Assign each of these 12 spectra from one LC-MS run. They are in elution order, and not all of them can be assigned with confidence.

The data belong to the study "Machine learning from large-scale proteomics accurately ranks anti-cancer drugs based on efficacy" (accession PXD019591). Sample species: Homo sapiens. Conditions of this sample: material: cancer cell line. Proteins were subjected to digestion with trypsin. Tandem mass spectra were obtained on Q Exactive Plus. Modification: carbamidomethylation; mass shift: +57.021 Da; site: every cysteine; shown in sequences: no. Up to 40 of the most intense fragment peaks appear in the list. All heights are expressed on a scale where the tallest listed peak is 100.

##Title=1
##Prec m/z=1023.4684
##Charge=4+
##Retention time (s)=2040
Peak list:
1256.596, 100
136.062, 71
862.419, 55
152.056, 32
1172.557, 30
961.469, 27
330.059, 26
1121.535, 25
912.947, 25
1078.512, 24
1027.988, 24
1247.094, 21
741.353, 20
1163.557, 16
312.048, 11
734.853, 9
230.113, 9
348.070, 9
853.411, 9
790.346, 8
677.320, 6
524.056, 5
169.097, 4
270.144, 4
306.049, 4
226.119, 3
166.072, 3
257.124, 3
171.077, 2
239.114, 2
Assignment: TQS[+79.9663]EESRPQSLQQPATSTTETPASPAHTTPQTQSTSGR
Confidence in the match: very low
Competing matches: TQSEESRPQS[+79.9663]LQQPATSTTETPASPAHTTPQTQSTSGR, very low; TQSEES[+79.9663]RPQSLQQPATSTTETPASPAHTTPQTQSTSGR, very low
Annotated peaks, taking the likeliest candidate:
ion	m/z
PA internal	169.097
PQ internal	226.119
b2	230.113
HT internal	239.114
QQ internal	257.124
PAT internal	270.144
b12-98(2+)	677.320
y14(2+)	734.853
b13-98(2+)	741.353
b13(2+)	790.346
y17-18(2+)	853.411
y17(2+)	862.419
y18(2+)	912.947
y9	961.469
y20(2+)	1027.988
y21(2+)	1078.512
y11	1163.557
y23(2+)	1172.557
y25(2+)	1256.596

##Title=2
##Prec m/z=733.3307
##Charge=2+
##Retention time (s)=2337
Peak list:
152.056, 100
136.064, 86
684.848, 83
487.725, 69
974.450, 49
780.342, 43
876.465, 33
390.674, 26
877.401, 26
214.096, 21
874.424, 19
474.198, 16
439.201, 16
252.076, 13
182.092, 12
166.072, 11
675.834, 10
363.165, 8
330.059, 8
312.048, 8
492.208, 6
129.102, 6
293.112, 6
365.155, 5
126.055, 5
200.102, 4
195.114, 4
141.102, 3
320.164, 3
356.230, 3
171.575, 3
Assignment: QAYEPPPPPAY[+79.9663]R
Confidence in the match: fairly high
Competing matches: none
Annotated peaks:
ion	m/z
b2-18	182.092
b2	200.102
b3	363.165
y6(2+)	390.674
y7(2+)	439.201
b4-18	474.198
y8(2+)	487.725
b4	492.208
y6	780.342
y7	877.401
y8	974.450

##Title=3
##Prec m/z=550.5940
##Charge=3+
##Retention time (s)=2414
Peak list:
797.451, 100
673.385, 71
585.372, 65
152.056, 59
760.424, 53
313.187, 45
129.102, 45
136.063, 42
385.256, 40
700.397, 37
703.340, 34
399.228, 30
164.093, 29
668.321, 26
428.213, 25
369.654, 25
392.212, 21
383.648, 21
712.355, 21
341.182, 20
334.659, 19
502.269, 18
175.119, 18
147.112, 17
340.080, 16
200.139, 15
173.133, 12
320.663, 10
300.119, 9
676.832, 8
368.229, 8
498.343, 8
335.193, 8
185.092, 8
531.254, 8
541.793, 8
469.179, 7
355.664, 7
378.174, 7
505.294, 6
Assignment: KAS[+79.9663]FDHSPDSLPLR
Confidence in the match: medium
Competing matches: KASFDHS[+79.9663]PDSLPLR, very low
Annotated peaks, taking the likeliest candidate:
ion	m/z
y1	175.119
SP internal	185.092
b2	200.139
SPD internal	300.119
b6-98(2+)	334.659
y3-17	368.229
b7-98(2+)	378.174
b6(2+)	383.648
y3	385.256
y7(2+)	399.228
y4	498.343
y9-18(2+)	502.269
b5-98	531.254
y5	585.372
b6-98	668.321
y12-98(2+)	676.832
y6	700.397
y13-98(2+)	712.355
y7	797.451

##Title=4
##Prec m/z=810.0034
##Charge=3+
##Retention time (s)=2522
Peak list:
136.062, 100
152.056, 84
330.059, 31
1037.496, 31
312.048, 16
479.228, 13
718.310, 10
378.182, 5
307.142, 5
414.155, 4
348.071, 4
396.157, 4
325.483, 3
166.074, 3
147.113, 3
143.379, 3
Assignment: GGS[+79.9663]YTQAASSDSAQGSDVSLTACK
Confidence in the match: very low
Competing matches: GGSYT[+79.9663]QAASSDSAQGSDVSLTACK, very low; GGSYTQAASSDS[+79.9663]AQGSDVSLTACK, very low; GGSYTQAASS[+79.9663]DSAQGSDVSLTACK, very low
Annotated peaks, taking the likeliest candidate:
ion	m/z
y1	147.113
y2	307.142
y3	378.182
y4	479.228
b8-98	718.310
y10	1037.496

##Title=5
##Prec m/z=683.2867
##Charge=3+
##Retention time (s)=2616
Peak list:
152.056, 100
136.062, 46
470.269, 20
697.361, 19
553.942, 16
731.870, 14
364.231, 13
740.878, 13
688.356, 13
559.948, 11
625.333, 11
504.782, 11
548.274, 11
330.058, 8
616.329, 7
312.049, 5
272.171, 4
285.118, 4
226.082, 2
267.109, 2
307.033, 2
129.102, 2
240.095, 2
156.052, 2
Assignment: S[+79.9663]SSQSGSGPSS[+79.9663]PDSVLRPR
Confidence in the match: low
Competing matches: SS[+79.9663]SQSGSGPSS[+79.9663]PDSVLRPR, very low; SSS[+79.9663]QSGSGPSS[+79.9663]PDSVLRPR, very low
Annotated peaks, taking the likeliest candidate:
ion	m/z
y2	272.171
y6(2+)	364.231
y8(2+)	470.269
y9-98(2+)	504.782
y12-98(2+)	625.333
y14-98(2+)	697.361
y15-98(2+)	740.878

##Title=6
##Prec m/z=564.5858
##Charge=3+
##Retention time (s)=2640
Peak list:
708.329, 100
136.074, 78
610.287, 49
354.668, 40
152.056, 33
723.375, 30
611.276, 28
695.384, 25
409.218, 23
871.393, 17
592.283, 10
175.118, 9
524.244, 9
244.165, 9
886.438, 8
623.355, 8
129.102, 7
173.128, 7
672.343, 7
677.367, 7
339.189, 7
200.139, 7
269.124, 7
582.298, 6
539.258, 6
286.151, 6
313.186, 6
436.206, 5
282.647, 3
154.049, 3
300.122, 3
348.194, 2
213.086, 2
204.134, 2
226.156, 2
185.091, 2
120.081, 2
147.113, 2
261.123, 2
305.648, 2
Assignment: ERPSS[+79.9663]AIYPSDSFR
Confidence in the match: low
Competing matches: ERPS[+79.9663]SAIYPSDSFR, low
Annotated peaks, taking the likeliest candidate:
ion	m/z
immonium F	120.081
immonium Y	136.074
y1	175.118
PS internal	185.091
YP internal	261.123
b2-17	269.124
b2	286.151
b6-98(2+)	305.648
y6(2+)	354.668
y3	409.218
y4	524.244
b5-98	539.258
b6-98	610.287
y5	611.276
y6	708.329
b7-98	723.375
y7	871.393
b8-98	886.438

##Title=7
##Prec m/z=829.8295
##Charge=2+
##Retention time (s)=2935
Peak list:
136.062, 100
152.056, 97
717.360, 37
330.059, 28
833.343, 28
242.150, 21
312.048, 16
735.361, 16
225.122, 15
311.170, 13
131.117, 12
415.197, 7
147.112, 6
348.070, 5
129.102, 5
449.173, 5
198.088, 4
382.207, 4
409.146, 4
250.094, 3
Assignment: LQS[+79.9663]AGSAMPTSS[+79.9663]SFK
Confidence in the match: very low
Competing matches: LQS[+79.9663]AGSAMPTS[+79.9663]SSFK, very low; LQS[+79.9663]AGSAMPTSSS[+79.9663]FK, very low; LQS[+79.9663]AGSAMPT[+79.9663]SSSFK, very low
Annotated peaks, taking the likeliest candidate:
ion	m/z
y1-18	129.102
y1	147.112
b2-17	225.122
b2	242.150
b3-98	311.170
b4-98	382.207
b3	409.146
y7-98	735.361
y7	833.343

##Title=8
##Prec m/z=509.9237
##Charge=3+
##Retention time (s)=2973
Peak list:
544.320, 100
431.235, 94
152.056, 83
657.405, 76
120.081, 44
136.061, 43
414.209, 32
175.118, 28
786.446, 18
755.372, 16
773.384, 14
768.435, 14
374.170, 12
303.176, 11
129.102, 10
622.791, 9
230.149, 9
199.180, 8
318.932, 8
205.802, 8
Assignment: TKST[+79.9663]PFELIQQR
Confidence in the match: medium
Competing matches: TKS[+79.9663]TPFELIQQR, very low
Annotated peaks, taking the likeliest candidate:
ion	m/z
immonium F	120.081
y1	175.118
b2	230.149
y2	303.176
PFE internal	374.170
y3-17	414.209
y3	431.235
y4	544.320
y5	657.405
y6-18	768.435
b7-98	773.384
y6	786.446

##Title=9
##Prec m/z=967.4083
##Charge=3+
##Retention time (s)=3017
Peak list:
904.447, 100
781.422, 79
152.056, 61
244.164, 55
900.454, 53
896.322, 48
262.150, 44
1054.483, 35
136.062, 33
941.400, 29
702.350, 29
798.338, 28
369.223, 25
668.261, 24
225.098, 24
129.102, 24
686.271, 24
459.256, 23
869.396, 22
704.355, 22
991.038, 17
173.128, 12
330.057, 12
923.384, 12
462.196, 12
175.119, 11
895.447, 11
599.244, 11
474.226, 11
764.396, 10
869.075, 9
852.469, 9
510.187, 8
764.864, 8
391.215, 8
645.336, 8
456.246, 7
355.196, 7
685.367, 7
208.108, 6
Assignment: SHSESASPSALSSS[+79.9663]PNNLS[+79.9663]PTGWSQPK
Confidence in the match: medium
Competing matches: SHSESASPSALSS[+79.9663]SPNNLS[+79.9663]PTGWSQPK, very low; SHSESASPSALS[+79.9663]SSPNNLS[+79.9663]PTGWSQPK, very low
Annotated peaks, taking the likeliest candidate:
ion	m/z
y1-18	129.102
b2	225.098
y2	244.164
y3-17	355.196
PSALS internal	456.246
y4	459.256
b10-18(2+)	462.196
b5-18	510.187
b6	599.244
y5	645.336
b7-18	668.261
b7	686.271
y6	702.350
y13-98(2+)	704.355
y8	900.454
b10-18	923.384
b10	941.400
b11	1054.483

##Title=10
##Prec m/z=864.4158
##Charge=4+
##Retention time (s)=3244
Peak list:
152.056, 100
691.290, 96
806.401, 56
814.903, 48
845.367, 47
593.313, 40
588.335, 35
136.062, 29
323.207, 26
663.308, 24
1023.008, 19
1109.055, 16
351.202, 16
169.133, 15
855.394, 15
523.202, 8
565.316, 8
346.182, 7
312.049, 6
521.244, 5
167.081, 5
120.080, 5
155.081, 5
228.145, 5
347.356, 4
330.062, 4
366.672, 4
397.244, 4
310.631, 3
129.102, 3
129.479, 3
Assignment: RAS[+79.9663]AGPAPGPVVTAEGLHPSLPSPTGNST[+79.9663]PLGSSK
Confidence in the match: very low
Competing matches: RAS[+79.9663]AGPAPGPVVTAEGLHPSLPS[+79.9663]PTGNSTPLGSSK, very low; RAS[+79.9663]AGPAPGPVVTAEGLHPSLPSPTGNS[+79.9663]TPLGSSK, very low; RAS[+79.9663]AGPAPGPVVTAEGLHPS[+79.9663]LPSPTGNSTPLGSSK, very low
Annotated peaks, taking the likeliest candidate:
ion	m/z
y1-18	129.102
GP internal	155.081
b2	228.145
b6(2+)	310.631
PGPV internal	351.202
PVVT internal	397.244
b11(2+)	521.244
b5	523.202
y6	588.335
b7-98	593.313
b7	691.290
b17(2+)	806.401
b9	845.367
y23-98(2+)	1109.055

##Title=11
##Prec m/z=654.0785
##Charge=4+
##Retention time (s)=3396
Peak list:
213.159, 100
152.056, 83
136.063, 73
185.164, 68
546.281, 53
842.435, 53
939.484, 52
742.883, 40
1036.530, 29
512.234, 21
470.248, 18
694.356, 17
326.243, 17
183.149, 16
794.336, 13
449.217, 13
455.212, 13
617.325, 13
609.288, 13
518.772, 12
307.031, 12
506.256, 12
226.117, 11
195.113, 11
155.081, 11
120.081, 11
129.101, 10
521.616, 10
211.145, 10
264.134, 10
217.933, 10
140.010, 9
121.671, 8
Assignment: VLIPLEDGPPPPANS[+79.9663]PPPQAPAGSSK
Confidence in the match: fairly high
Competing matches: none
Annotated peaks:
ion	m/z
y1-18	129.101
GP internal	155.081
IP-28 internal	183.149
a2	185.164
PP internal	195.113
IP internal	211.145
b2	213.159
PQ internal	226.117
b3	326.243
PLED internal	455.212
y10(2+)	470.248
PLEDG internal	512.234
y11(2+)	518.772
y6	546.281
PLEDGP internal	609.288
y7	617.325
y15-98(2+)	694.356
y16-98(2+)	742.883
y9	842.435
y10	939.484
y11	1036.530

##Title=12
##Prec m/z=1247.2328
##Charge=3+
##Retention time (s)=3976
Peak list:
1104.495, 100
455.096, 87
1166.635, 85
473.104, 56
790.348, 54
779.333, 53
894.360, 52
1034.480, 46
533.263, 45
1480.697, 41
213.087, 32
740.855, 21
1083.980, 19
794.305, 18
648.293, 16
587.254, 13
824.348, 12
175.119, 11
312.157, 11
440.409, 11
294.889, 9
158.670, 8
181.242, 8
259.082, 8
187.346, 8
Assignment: LAALKDEPQTVPDVPSFGES[+79.9663]PPLS[+79.9663]PIDMDTQER
Confidence in the match: medium
Competing matches: LAALKDEPQTVPDVPS[+79.9663]FGESPPLS[+79.9663]PIDMDTQER, very low
Annotated peaks, taking the likeliest candidate:
ion	m/z
y1	175.119
PD internal	213.087
VPD internal	312.157
y4	533.263
y5	648.293
y13-98(2+)	740.855
y6	779.333
y14-98(2+)	824.348
y7	894.360
y9	1104.495
b11	1166.635
y13-98	1480.697